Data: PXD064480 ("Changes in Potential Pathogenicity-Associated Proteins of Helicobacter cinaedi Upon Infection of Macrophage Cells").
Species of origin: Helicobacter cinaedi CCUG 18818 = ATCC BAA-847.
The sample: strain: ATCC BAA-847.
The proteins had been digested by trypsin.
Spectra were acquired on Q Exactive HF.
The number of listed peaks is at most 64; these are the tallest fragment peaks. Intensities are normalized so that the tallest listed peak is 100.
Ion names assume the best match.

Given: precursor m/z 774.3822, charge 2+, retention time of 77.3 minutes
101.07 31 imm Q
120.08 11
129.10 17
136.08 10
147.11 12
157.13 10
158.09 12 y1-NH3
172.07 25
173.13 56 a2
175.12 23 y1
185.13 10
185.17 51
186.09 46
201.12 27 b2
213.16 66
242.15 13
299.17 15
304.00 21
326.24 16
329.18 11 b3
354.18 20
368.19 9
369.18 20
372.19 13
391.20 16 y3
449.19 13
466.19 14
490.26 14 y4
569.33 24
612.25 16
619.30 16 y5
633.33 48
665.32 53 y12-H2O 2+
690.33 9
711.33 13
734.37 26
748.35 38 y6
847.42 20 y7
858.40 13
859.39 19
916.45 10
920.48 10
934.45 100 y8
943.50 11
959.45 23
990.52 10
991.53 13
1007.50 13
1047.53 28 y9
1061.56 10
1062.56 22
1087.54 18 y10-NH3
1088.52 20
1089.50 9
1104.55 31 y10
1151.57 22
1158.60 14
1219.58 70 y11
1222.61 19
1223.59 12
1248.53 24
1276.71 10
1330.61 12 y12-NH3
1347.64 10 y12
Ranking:
#1 SLQN[Deamidated]GISVEEVSER	0.99
Precursor mass error: +1.5 ppm; Share of listed intensity explained: 41%; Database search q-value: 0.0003; Protein match: Cysteine--tRNA ligase (cysS, A0ABN0B845); Location: 78-91; Taxon: Helicobacter cinaedi; Measured neutral mass: 1546.750 Da; Stretches of unproven order: S1-L2, S12-E13